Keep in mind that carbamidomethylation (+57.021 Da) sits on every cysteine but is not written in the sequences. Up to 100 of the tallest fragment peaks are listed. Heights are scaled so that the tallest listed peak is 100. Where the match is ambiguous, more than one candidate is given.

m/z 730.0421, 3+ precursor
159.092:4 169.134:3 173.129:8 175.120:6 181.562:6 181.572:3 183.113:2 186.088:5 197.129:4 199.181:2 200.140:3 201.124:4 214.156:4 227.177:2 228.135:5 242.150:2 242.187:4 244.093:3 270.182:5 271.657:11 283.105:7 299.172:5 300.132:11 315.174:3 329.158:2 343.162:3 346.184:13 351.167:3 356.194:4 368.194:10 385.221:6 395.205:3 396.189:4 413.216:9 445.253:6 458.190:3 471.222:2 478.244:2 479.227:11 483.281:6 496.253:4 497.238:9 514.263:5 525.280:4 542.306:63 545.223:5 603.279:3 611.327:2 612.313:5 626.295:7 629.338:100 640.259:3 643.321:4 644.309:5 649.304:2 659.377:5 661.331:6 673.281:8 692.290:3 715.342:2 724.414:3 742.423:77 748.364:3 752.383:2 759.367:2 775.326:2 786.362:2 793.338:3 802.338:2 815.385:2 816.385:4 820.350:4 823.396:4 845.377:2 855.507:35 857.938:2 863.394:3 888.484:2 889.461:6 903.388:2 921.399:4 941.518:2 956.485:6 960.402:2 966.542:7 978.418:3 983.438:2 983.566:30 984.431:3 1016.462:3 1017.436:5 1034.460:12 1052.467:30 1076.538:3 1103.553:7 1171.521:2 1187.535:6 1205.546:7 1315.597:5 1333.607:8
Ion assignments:
169.134 → internal PV-CO
173.129 → internal LS-CO
175.120 → y1
183.113 → internal LS-H2O
186.088 → b2
197.129 → internal PV
199.181 → internal LL-CO
200.140 → internal NI-CO
201.124 → internal LS
214.156 → internal QL-CO
227.177 → internal LL
228.135 → internal NI
242.150 → internal QL
271.657 → y5²⁺
283.105 → b3-NH3
299.172 → internal K[+42.0106]Q
300.132 → b3
315.174 → y6²⁺
329.158 → y3-NH3
343.162 → internal DGK[+42.0106]
346.184 → y3
356.194 → internal GK[+42.0106]Q
368.194 → internal PVGN
385.221 → a4
395.205 → b4-H2O
396.189 → b4-NH3
413.216 → b4
445.253 → y4
458.190 → internal DDGK[+42.0106]
471.222 → internal DGK[+42.0106]Q
483.281 → y9-H2O²⁺
496.253 → b5-H2O
497.238 → b5-NH3
514.263 → b5
525.280 → y5-NH3
542.306 → y5
603.279 → b11²⁺
611.327 → y6-H2O
612.313 → y6-NH3
629.338 → y6
643.321 → b6-H2O
644.309 → b6-NH3
661.331 → b6
715.342 → b13-NH3²⁺
724.414 → y7-H2O
742.423 → y7
748.364 → b7
845.377 → b8-H2O
855.507 → y8
863.394 → b8
960.402 → b9-H2O
966.542 → y9-NH3
978.418 → b9
983.566 → y9
1017.436 → b10-H2O
1187.535 → b11-H2O
1205.546 → b11
1315.597 → b12-H2O
1333.607 → b12
First choice: QGNITFSDDGK[+42.0106]QLLSPVGNR
Estimated probability: 0.99
Not ruled out: none found
PTMs: acetylation on K11 | Chemical formula: C93H150N28O33 | Calculated mass: 2187.0920 Da | Mass error: +5.7 ppm | Share of listed intensity explained: 75% | Bond coverage: 16 of 19 | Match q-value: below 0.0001 | From protein: Periodic tryptophan protein 2 (PWP2, P25635) | Residues: 17-36 | Protein's organism: Saccharomyces cerevisiae | Observed mass: 2187.104 Da

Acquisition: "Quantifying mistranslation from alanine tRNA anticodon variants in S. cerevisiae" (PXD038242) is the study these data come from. Species sampled: Saccharomyces cerevisiae. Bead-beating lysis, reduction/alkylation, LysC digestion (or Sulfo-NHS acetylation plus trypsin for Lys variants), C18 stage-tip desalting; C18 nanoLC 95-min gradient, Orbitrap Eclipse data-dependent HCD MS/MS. Sample details: material: cells; medium: medium lacking leucine and uracil. Enzyme: trypsin. Acquisition details: instrument Orbitrap Eclipse, fragmentation HCD.